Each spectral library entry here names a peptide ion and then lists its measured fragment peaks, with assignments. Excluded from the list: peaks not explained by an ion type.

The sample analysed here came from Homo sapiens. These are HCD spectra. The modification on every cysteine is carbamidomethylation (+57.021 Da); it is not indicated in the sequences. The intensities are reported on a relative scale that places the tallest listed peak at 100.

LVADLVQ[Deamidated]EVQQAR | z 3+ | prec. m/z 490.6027
129.112	3	Imm-R
158.092	4	y1-NH3
175.118	28	y1
185.164	67	a2
201.122	10	DL-CO internal
213.159	31	b2
228.133	8	VQ internal
229.116	6	DL internal
241.081	11	Q[Deamidated]E-H2O internal
246.155	26	y2
259.092	9	Q[Deamidated]E internal
286.139	7	VAD internal
300.155	20	ADL internal
342.202	6	LVQ[Deamidated] internal
357.187	8	y3-NH3
371.227	5	a4
374.213	55	y3
399.222	26	b4
485.245	28	y4-NH3
502.271	100	y4
512.307	24	b5
601.339	61	y5
712.370	11	y6-H2O
730.380	36	y6
859.422	31	y7
958.489	6	y8
Conf.: confident, 99%

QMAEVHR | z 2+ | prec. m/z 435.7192
110.072	18	Imm-H
112.089	2	Imm-R-NH3
157.109	1	y1-H2O
158.094	2	y1-NH3
173.094	3	AE-CO internal
175.120	44	y1
201.089	15	AE internal
232.113	7	a2
242.097	11	b2-H2O
243.082	4	b2-NH3
260.109	2	b2
261.644	4	y4-H2O++
294.171	2	y2-H2O
295.154	4	y2-NH3
306.169	11	y5++
312.180	28	y2
313.136	4	b3-H2O
314.120	9	b3-NH3
331.148	2	b3
411.250	43	y3
426.714	63	precursor-H2O++
442.180	8	b4-H2O
522.285	7	y4-H2O
540.293	32	y4
611.330	100	y5
742.371	15	y6
Conf.: confident, 99%

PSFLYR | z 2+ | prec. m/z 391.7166
120.083	23	Imm-F
136.078	6	Imm-Y
157.100	22	a2
158.094	4	y1-NH3
167.084	5	b2-H2O
175.121	25	y1
185.095	10	b2
207.116	7	SF-CO internal
233.168	3	FL-CO internal
235.111	6	SF internal
249.163	2	LY-CO internal
261.163	1	FL internal
277.157	1	LY internal
314.154	3	b3-H2O
321.161	11	y2-NH3
332.165	2	b3
338.187	7	y2
348.197	3	SFL internal
434.246	4	y3-NH3
451.274	14	y3
580.333	3	y4-H2O
581.319	2	y4-NH3
598.343	41	y4
667.363	5	y5-H2O
685.376	100	y5
Conf.: confident, 99%